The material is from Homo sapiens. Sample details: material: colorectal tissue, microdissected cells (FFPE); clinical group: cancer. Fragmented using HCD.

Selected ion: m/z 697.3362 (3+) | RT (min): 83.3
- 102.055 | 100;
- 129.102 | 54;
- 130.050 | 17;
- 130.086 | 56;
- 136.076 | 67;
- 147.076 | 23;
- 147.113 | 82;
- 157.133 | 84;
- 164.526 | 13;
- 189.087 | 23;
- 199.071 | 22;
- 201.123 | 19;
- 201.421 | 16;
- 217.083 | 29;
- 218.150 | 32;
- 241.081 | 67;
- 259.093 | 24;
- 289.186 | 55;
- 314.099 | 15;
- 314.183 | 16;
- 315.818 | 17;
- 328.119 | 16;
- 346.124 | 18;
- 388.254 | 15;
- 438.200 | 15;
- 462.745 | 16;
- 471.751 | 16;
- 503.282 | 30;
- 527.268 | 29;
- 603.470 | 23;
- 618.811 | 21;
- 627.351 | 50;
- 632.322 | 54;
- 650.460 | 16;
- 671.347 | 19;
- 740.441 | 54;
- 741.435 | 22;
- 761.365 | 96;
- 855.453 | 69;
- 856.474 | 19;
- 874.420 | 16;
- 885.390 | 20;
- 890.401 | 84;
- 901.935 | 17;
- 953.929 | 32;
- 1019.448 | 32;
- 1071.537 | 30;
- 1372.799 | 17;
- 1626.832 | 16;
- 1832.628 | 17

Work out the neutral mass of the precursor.
In daltons, 2088.987, from (m/z − 1.00728) × 3.

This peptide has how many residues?
19 amino acid residues.

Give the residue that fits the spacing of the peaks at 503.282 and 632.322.
It works out to 129.040, which fits glutamate (E) (residue mass 129.043).

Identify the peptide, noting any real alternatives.
ALSRQALDSEEEEEDVAAK (very high, 99%)

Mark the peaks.
mz,ion
102.055,imm. E
129.102,y1-18
130.086,y1-17
147.113,y1
157.133,a2
189.087,internal SE-28
199.071,internal SE-18
201.123,y2-17
217.083,internal SE
218.150,y2
241.081,internal EE-18
259.093,internal EE
289.186,y3
314.183,b6^2
346.124,internal SEE
388.254,y4
462.745,b9-18^2
471.751,b9^2
503.282,y5
527.268,b10-18^2
627.351,b6
632.322,y6
740.441,b7
761.365,y7
855.453,b8
890.401,y8
1019.448,y9
1071.537,b10

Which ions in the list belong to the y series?
y1, y2, y3, y4, y5, y6, y7, y8 and y9.